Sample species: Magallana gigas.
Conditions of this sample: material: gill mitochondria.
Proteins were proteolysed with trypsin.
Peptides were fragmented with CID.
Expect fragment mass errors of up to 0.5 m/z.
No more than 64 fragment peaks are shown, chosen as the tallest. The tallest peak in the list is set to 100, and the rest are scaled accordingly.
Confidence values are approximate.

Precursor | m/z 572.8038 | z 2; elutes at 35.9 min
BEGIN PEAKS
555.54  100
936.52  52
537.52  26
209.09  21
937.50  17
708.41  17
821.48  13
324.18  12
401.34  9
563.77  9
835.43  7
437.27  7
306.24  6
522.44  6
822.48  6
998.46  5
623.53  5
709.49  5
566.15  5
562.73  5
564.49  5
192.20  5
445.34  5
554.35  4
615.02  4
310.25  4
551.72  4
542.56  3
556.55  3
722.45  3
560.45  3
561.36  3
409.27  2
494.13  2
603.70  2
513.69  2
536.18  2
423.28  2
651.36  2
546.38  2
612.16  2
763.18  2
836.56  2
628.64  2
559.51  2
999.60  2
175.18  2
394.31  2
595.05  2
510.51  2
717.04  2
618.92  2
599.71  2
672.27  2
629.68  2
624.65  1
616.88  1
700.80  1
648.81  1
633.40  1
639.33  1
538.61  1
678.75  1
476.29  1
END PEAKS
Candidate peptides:
1. AHDIGEVLYK, probability 99%
Molecular formula: C52H81N13O16
Mass error: +0.5 ppm
Explained intensity: 53%
Order not fixed by the main ion series: none
Fragment annotation: 209.09 b2, 306.24 b3-H2O, 310.25 y2, 324.18 b3, 409.27 a4, 423.28 y3, 437.27 b4, 494.13 b5, 522.44 y4, 537.52 y9^2, 563.77 p-H2O^2, 651.36 y5, 708.41 y6, 709.49 y6 M+1, 722.45 b7, 821.48 y7, 822.48 y7 M+1, 835.43 b8, 836.56 b8 M+1, 936.52 y8, 937.50 y8 M+1, 998.46 b9, 999.60 b9 M+1